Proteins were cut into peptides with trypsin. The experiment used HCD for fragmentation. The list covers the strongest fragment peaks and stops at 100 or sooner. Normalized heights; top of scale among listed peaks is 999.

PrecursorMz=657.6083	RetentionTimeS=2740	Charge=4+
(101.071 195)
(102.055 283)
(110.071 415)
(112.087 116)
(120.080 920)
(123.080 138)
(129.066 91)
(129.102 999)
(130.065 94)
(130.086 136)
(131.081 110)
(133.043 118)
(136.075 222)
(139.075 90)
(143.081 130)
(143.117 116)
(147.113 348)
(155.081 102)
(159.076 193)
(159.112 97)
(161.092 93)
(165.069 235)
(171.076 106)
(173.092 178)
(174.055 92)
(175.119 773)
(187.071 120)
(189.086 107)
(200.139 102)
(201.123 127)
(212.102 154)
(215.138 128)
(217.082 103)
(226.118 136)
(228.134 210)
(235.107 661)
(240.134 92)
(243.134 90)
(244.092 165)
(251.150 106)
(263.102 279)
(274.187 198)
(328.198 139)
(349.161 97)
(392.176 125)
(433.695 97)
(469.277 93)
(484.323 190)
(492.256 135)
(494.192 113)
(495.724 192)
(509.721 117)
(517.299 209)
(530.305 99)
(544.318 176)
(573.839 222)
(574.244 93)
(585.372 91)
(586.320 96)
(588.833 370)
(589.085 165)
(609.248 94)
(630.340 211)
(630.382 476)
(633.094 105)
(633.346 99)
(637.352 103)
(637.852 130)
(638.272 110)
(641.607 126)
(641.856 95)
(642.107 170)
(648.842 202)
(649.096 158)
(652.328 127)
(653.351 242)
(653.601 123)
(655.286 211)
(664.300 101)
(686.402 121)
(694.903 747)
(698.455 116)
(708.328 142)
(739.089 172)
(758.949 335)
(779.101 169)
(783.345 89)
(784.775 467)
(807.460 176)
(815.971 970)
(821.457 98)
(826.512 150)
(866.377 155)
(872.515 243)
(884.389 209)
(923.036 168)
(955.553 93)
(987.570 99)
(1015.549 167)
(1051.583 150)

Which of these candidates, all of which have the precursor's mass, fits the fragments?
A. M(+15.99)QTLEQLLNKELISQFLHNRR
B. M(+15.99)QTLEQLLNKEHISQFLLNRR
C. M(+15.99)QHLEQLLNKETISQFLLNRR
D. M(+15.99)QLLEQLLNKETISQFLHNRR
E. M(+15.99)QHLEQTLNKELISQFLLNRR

E, peptide M(+15.99)QHLEQTLNKELISQFLLNRR. How many b and y ions match? 2 for A, 4 for B, 10 for C, 2 for D and 17 for E.

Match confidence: 99%
Ions assigned:
175.119  y1
517.299  y8++
573.839  y9++
630.382  y10++
694.903  y11++
758.949  y12++
815.971  y13++
544.318  y13+++
872.515  y14++
923.036  y15++
1051.583  y17++
739.089  y18+++
784.775  y19+++
588.833  y19++++
655.286  b5
783.345  b6
392.176  b6++
884.389  b7
807.460  y13-NH3++
212.102  b2-CH4SO
349.161  b3-CH4SO
866.377  b7-H2O
433.695  b7-H2O++
641.607  precursor-CH4SO++++
653.351  precursor-NH3++++
200.139  internal-LN-CO
201.123  internal-IS
215.138  internal-TL
228.134  internal-LN
243.134  internal-LE
251.150  internal-HL
101.071  Imm-Q
102.055  Imm-E
110.071  Imm-H
112.087  Imm-R-NH3
120.080  Imm-F
589.085  y19++++ 13C
641.856  precursor-CH4SO++++ 13C
642.107  precursor-CH4SO++++ 13C2
653.601  precursor-NH3++++ 13C